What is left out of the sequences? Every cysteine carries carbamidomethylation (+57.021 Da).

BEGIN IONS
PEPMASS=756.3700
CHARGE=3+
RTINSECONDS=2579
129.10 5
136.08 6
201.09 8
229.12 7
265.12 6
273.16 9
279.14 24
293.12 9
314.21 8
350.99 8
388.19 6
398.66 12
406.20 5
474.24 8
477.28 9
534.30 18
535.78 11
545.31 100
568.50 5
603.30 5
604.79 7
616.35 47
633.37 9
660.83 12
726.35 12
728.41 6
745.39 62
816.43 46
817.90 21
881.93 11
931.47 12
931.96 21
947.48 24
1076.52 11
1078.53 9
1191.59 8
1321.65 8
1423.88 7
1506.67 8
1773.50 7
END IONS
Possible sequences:
* KEYIVQDSDIEMAEAPSSVR - 99%
Modifications: none
Bonds covered: 10 of 19
Taxon: Homo sapiens
Order not shown by the fragments: K1-I4, D7-D9, P16-R20
Peak annotations: Y immonium 136.08, internal-AE 201.09, internal-DI 229.12, y5++ 273.16, internal-EY 293.12, internal-EYI-H2O 388.19, internal-EYI 406.20, y9++ 474.24, b4 534.30, y5 545.31, y6 616.35, b5 633.37, b11++ 660.83, b12++ 726.35, y7 745.39, y8 816.43, y9 947.48, y10 1076.52, b9 1078.53, b10 1191.59, y14 1506.67

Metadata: The sample was taken from Homo sapiens. The fragments were produced by HCD.